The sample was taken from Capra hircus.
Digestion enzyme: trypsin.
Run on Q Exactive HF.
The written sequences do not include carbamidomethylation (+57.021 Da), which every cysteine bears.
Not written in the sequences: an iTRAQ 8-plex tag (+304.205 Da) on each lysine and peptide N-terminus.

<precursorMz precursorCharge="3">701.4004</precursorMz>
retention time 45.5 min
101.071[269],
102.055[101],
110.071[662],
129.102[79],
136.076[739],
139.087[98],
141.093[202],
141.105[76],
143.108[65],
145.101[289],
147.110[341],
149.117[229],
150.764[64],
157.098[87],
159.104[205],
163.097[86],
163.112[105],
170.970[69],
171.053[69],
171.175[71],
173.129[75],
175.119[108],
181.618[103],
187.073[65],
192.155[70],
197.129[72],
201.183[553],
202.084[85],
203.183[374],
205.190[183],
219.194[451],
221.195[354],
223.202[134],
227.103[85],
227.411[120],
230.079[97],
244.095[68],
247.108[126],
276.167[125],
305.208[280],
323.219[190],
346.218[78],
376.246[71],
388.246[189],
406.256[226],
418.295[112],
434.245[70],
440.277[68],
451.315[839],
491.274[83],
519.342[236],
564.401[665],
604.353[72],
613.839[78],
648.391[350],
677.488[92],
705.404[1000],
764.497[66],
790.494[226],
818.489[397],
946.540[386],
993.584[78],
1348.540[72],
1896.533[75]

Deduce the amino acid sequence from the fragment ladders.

From precursor m/z 701.4004 and charge 3+, the neutral mass comes to 2101.179 Da.

y ions read from the C-terminal end; the starting point is water plus a proton (19.018):
y1 451.315: +432.297 = K(+304.21)
y2 564.401: +113.086 = L/I
y3 677.488: +113.087 = L/I
y? 993.584: +316.096 = an unresolved gap
What remains between the final y ion and the whole peptide (MH+)? 1108.60 = an unresolved gap

b series, read from the N-terminus, beginning at a proton (1.007):
b1 406.256: +405.249 = T with the terminal +304.21
b2 519.342: +113.086 = L/I
b3 648.391: +129.049 = E
b4 705.404: +57.013 = G
b5 818.489: +113.085 = L/I
b6 946.540: +128.051 = Q

From b 946.540, y 993.584 and the neutral mass: 163.07 = Y

From these steps alone: TLEGLQY[gap 316.096]LLK. L is written for L/I.

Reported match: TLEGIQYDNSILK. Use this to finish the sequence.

316.096: DNS, 316.102 by calculation
The peptide's calculated mass is 2101.188 Da.

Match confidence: firm
Interpreted peaks: 101.071 = Imm-Q, 102.055 = Imm-E, 136.076 = Imm-Y, 406.256 = b1, 451.315 = y1, 519.342 = b2, 564.401 = y2, 648.391 = b3, 677.488 = y3, 705.404 = b4, 790.494 = a5, 818.489 = b5, 946.540 = b6, 993.584 = y6